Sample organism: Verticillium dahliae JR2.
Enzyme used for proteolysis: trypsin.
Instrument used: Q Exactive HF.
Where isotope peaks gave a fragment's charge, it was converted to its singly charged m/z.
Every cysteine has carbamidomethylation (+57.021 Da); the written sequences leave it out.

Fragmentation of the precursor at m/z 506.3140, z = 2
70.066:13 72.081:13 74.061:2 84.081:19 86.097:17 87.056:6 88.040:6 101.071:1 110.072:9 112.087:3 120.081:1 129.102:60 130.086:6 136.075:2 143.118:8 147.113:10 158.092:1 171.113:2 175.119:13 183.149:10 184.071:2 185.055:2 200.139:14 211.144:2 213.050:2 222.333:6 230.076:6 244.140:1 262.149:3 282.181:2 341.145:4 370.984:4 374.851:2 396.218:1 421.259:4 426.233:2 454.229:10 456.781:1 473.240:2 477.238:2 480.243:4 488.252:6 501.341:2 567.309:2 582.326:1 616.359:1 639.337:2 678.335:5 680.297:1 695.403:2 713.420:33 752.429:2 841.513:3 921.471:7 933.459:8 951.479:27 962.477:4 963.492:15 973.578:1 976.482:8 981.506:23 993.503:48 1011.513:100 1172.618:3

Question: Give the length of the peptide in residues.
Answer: A total of 9 residues.

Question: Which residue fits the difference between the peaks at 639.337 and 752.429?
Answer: A residue mass of 113.084, that of leucine or isoleucine (L/I), matches the observed gap of 113.092.

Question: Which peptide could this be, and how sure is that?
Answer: VAKPDQLIK, 99%

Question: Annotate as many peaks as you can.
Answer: 129.102 (y1-H2O), 713.420 (y6), 84.081 (imm(K-NH3)), 86.097 (imm(L/I)), 72.081 (imm(V)), 70.066 (imm(P)), 147.113 (y1), 454.229 (internal PDQL), 143.118 (a2), 130.086 (y1-NH3), 88.040 (imm(D)), 341.145 (internal PDQ), 421.259 (y7 2+), 841.513 (y7), 171.113 (b2), 695.403 (y6-H2O), 501.341 (y4), 639.337 (b6), 752.429 (b7), 567.309 (internal PDQLI), 282.181 (b3-NH3), 101.071 (imm(Q)), 456.781 (y8 2+), 616.359 (y5)

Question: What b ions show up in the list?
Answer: b2, b6 and b7.

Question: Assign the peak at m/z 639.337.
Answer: m/z 639.337 = b6; the first 6 residues (VAKPDQ), charge 1+.

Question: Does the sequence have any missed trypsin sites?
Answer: None.

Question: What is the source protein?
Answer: ATP citrate synthase (VDGE_06973, A0A444SB98), residues 113 to 121 (other genes whose proteins hold it: 1).